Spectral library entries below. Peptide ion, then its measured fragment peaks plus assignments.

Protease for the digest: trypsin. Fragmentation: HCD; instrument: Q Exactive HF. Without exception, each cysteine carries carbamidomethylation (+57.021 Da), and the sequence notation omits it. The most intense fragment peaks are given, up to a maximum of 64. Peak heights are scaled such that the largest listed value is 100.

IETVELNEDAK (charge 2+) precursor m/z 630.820
129.102 12 y1-H2O
130.085 4 y1-NH3
136.076 10
147.113 11 y1
155.117 4
173.129 36
175.119 11
183.111 5
197.127 7
200.138 5 y2-H2O
201.123 19 y2-NH3
213.087 9 ET-H2O internal
215.139 100 a2
218.150 25 y2
229.117 5 VE internal
231.097 5 ET internal
243.134 92 b2
244.093 8 NE internal
244.164 28
246.128 7
266.148 7
274.121 16
294.143 7
300.154 4
312.155 7 ETV-H2O internal
326.171 27 b3-H2O
330.166 13 ETV internal
333.177 19 y3
339.166 8 ELN-H2O internal
341.217 8
344.181 23 b3
357.175 6 ELN internal
357.249 4
359.119 11 NED internal
387.205 7
397.243 8
423.188 4
425.238 6 b4-H2O
430.155 7 NEDA internal
441.197 5
459.210 4 ETVE internal
462.220 20 y4
470.746 6
472.204 7 LNED internal
516.314 8
554.280 5 b5-H2O
559.239 8 y5-NH3
576.262 39 y5
583.234 4
601.246 7
689.346 50 y6
700.314 4
783.346 4
800.377 20 y7-H2O
801.368 12 y7-NH3
818.389 92 y7
917.458 39 y8
940.473 5
1000.492 7 y9-H2O
1001.476 5 y9-NH3
1018.506 93 y9
1129.536 12 y10-H2O
1130.526 7 y10-NH3
1147.548 20 y10
Match confidence: 0.99